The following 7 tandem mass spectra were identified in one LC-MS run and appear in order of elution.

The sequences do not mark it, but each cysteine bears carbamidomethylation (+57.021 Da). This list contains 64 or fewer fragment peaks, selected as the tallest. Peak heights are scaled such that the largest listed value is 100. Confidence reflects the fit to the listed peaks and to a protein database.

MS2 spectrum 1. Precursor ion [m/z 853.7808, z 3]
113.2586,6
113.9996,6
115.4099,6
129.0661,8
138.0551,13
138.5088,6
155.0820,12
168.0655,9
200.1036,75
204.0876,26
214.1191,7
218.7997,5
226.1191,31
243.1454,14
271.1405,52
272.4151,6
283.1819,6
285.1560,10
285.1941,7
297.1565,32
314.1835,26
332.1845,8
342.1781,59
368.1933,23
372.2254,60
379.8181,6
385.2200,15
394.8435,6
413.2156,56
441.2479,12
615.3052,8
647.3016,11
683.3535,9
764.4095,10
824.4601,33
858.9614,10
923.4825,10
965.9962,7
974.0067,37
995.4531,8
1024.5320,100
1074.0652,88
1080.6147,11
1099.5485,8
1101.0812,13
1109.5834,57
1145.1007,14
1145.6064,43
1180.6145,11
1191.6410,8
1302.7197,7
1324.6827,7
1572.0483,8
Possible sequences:
  GAAAAAVTTETAQHAQGAKPQVQPQK (confidence 0.90)
Modified residues: none
Peak annotations: 129.07 is b2 | 200.10 is b3 | 214.12 is int. AAA | 226.12 is int. PQ | 243.15 is a4 | 271.14 is b4 | 285.16 is int. AAAA | 314.18 is a5 | 342.18 is b5 | 372.23 is y3 | 385.22 is a6 | 413.22 is b6 | 764.41 is y14-NH3++ | 824.46 is y7 | 858.96 is y16++ | 923.48 is y17++ | 974.01 is y18++ | 1024.53 is y19++ | 1074.07 is y20++ | 1080.61 is y10 | 1109.58 is y21++ | 1145.10 is y22++ | 1180.61 is y23++ | 1191.64 is y11-NH3

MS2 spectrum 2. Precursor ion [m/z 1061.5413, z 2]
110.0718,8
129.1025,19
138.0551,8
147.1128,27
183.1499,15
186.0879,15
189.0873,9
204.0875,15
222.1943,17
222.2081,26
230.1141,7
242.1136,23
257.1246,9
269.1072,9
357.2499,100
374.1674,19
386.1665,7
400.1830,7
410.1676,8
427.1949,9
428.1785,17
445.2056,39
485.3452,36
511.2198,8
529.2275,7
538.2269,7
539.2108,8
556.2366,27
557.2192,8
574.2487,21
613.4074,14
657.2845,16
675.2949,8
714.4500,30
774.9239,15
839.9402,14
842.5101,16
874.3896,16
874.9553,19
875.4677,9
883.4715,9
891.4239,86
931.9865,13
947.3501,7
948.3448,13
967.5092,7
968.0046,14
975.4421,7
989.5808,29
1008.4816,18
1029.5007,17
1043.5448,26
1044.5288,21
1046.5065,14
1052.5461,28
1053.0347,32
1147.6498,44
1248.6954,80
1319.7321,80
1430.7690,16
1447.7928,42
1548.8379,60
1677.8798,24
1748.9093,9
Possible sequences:
  STANAETQATSAFQTQKPLK (confidence 0.99)
Modified residues: none
Peak annotations: 129.10 is y1-H2O | 147.11 is y1 | 186.09 is int. AN | 189.09 is b2 | 230.11 is int. TQ | 242.11 is b3-H2O | 257.12 is int. ANA | 357.25 is y3 | 374.17 is b4 | 386.17 is int. ANAE | 427.19 is b5-H2O | 428.18 is b5-NH3 | 445.21 is b5 | 485.35 is y4 | 556.24 is b6-H2O | 557.22 is b6-NH3 | 574.25 is b6 | 613.41 is y5 | 657.28 is b7-H2O | 675.29 is b7 | 714.45 is y6 | 774.92 is y14++ | 842.51 is y7 | 874.39 is b9 | 874.96 is y16++ | 931.99 is y17++ | 967.51 is y18++ | 968.00 is y18++ 13C | 975.44 is b10 | 989.58 is y8 | 1052.55 is p-H2O++ | 1053.03 is p-NH3++ | 1147.65 is y10 | 1248.70 is y11 | 1319.73 is y12 | 1430.77 is y13-NH3 | 1447.79 is y13 | 1548.84 is y14 | 1677.88 is y15 | 1748.91 is y16

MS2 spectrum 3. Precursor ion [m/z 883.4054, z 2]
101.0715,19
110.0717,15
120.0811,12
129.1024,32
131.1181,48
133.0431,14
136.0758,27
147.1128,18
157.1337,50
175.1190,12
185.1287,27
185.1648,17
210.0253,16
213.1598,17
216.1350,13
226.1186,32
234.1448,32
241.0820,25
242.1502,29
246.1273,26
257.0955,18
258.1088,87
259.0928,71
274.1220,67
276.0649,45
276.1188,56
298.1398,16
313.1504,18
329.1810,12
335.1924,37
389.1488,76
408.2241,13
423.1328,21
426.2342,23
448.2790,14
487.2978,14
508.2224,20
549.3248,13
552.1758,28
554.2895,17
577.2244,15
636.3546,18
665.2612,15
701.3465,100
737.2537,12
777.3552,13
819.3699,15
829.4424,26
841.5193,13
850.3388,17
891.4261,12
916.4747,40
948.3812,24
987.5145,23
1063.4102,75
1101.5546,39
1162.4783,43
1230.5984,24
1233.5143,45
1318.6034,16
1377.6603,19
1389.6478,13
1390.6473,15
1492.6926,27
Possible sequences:
  ICDFENASKPQSIQE (confidence 0.99)
Modified residues: only the fixed ones
Peak annotations: 101.07 is imm(Q) | 120.08 is imm(F) | 133.04 is imm(C(cam)) | 216.14 is int. SK | 226.12 is int. PQ | 242.15 is int. IQ | 246.13 is a2 | 258.11 is y2-H2O | 259.09 is y2-NH3 | 274.12 is b2 | 276.06 is int. CD | 276.12 is y2 | 313.15 is int. PQS | 329.18 is int. QSI | 389.15 is b3 | 423.13 is int. CDF | 426.23 is int. PQSI | 552.18 is int. CDFE | 554.29 is int. PQSIQ | 665.26 is b5 | 701.35 is y6 | 829.44 is y7 | 850.34 is b7 | 916.47 is y8 | 987.51 is y9 | 1101.55 is y10 | 1230.60 is y11 | 1377.66 is y12 | 1492.69 is y13

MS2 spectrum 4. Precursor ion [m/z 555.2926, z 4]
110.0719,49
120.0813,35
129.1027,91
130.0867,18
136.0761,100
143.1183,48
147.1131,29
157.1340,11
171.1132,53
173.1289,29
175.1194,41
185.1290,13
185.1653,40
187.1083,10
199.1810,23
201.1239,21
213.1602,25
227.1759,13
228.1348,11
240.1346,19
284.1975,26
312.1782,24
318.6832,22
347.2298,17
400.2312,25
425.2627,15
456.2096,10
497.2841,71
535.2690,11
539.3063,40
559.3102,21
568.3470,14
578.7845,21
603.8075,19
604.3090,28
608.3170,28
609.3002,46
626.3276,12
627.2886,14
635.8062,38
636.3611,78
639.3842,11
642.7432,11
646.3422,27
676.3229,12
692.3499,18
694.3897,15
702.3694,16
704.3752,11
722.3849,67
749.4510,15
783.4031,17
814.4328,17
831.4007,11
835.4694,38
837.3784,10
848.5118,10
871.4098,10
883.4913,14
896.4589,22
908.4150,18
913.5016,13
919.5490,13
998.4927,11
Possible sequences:
  IATHADLLLNSASQHSPDSLK (confidence 0.99)
Modified residues: none
Peak annotations: 110.07 is imm(H) | 129.10 is y1-H2O | 130.09 is y1-NH3 | 147.11 is y1 | 157.13 is a2 | 185.13 is b2 | 347.23 is y3 | 535.27 is y10++ | 559.31 is y5 | 578.78 is y11++ | 609.30 is b6 | 627.29 is y12-NH3++ | 635.81 is y12++ | 646.34 is y6 | 692.35 is y13++ | 694.39 is a7 | 704.38 is b7-H2O | 722.38 is b7 | 783.40 is y7 | 835.47 is b8 | 998.49 is y9

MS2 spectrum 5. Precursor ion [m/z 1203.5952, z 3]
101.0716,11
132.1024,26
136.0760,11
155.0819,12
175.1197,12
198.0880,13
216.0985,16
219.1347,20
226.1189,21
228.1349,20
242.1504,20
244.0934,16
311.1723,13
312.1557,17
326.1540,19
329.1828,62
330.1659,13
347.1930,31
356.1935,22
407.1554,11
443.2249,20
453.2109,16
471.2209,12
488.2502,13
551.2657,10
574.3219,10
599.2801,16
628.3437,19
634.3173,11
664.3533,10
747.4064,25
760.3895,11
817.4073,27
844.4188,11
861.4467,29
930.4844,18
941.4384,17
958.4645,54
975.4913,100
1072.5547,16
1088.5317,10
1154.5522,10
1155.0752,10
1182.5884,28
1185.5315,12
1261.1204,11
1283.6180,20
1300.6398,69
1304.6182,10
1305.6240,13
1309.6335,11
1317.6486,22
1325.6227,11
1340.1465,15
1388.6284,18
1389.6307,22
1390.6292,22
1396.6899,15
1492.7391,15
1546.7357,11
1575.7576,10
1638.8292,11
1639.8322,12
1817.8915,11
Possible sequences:
  KVNEYLNNPPMPGALGASGSSGHELSALGGEGGLQSL (confidence 0.90)
Modified residues: none
Peak annotations: 101.07 is imm(Q) | 132.10 is y1 | 136.08 is imm(Y) | 155.08 is int. PG | 198.09 is int. QS-H2O | 216.10 is int. QS | 219.13 is y2 | 226.12 is int. PGA | 228.13 is int. LN | 242.15 is int. LQ | 244.09 is int. NE | 326.15 is int. PPM | 329.18 is y3-H2O | 330.17 is y3-NH3 | 347.19 is y3 | 356.19 is int. GGLQ | 407.16 is int. NEY | 488.25 is b8++ | 551.27 is int. PPMPGA | 574.32 is y6 | 634.32 is b5 | 747.41 is b6 | 760.39 is y8 | 817.41 is y9 | 844.42 is b7-NH3 | 861.45 is b7 | 930.48 is y10 | 958.46 is b8-NH3 | 975.49 is b8 | 1072.55 is b9 | 1155.08 is y26++ | 1261.12 is b25++ | 1283.62 is b11-NH3 | 1300.64 is b11 | 1304.62 is b26++ | 1317.65 is y29++ | 1340.15 is b27++ | 1396.69 is b28++ | 1546.74 is b32++ | 1638.83 is b15 | 1639.83 is b15 13C

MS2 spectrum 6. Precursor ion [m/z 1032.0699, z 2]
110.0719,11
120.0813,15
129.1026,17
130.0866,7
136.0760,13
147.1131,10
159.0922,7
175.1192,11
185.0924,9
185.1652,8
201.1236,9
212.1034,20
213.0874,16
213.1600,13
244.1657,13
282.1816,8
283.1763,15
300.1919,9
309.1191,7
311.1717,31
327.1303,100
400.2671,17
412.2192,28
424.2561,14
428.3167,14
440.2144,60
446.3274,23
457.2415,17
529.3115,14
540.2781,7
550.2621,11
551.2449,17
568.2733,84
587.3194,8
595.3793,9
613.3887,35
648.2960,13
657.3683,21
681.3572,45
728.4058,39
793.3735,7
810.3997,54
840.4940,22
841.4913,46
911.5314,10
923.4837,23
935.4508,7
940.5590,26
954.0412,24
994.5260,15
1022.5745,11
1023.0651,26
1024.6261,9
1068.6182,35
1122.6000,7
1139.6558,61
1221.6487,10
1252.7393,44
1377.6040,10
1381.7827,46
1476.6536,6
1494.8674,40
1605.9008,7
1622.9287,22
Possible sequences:
  (+42.01)-NGNLQLELAQVLAQERPK (confidence 0.99)
Modified residues: acetylation on the N-terminus
Peak annotations: 129.10 is y1-H2O | 130.09 is y1-NH3 | 147.11 is y1 | 244.17 is y2 | 400.27 is y3 | 529.31 is y4 | 657.37 is y5 | 728.41 is y6 | 841.49 is y7 | 940.56 is y8 | 954.04 is y17++ | 1023.07 is p-H2O++ | 1068.62 is y9 | 1139.66 is y10 | 1252.74 is y11 | 1381.78 is y12 | 1494.87 is y13 | 1605.90 is y14-NH3 | 1622.93 is y14

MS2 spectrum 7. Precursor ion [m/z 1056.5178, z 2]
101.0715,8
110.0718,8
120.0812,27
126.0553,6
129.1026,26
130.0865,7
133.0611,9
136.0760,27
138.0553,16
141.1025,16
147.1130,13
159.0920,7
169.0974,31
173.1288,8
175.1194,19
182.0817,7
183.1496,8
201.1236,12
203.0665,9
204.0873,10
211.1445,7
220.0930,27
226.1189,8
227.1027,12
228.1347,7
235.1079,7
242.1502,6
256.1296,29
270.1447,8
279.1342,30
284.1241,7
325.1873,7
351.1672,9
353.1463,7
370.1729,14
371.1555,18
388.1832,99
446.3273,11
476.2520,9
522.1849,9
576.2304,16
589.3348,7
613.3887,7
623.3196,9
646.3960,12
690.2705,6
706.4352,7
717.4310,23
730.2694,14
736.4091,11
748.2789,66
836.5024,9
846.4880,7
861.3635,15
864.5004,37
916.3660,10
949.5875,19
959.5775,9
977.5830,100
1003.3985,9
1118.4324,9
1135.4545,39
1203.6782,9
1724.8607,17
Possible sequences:
  KIFGSLAFLPESFDGDPASN (confidence 0.90)
Modified residues: none
Peak annotations: 120.08 is imm(F) | 133.06 is y1 | 141.10 is int. PA-CO | 169.10 is int. PA | 173.13 is int. SL-CO | 183.15 is int. LP-CO | 201.12 is int. SL | 203.07 is y2-NH3 | 211.14 is int. LP | 220.09 is y2 | 227.10 is int. PE | 235.11 is int. SF | 256.13 is int. PAS | 284.12 is int. DPA | 370.17 is y4-H2O | 371.16 is y4-NH3 | 388.18 is y4 | 576.23 is int. PESFD | 646.40 is b6 | 717.43 is b7 | 836.50 is a8 | 846.49 is b8-H2O | 864.50 is b8 | 949.59 is a9 | 959.58 is b9-H2O | 977.58 is b9 | 1118.43 is y11-NH3 | 1135.45 is y11 | 1203.68 is b11 | 1724.86 is b16

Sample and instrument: Organism: Homo sapiens. For these spectra the fragmentation method was HCD.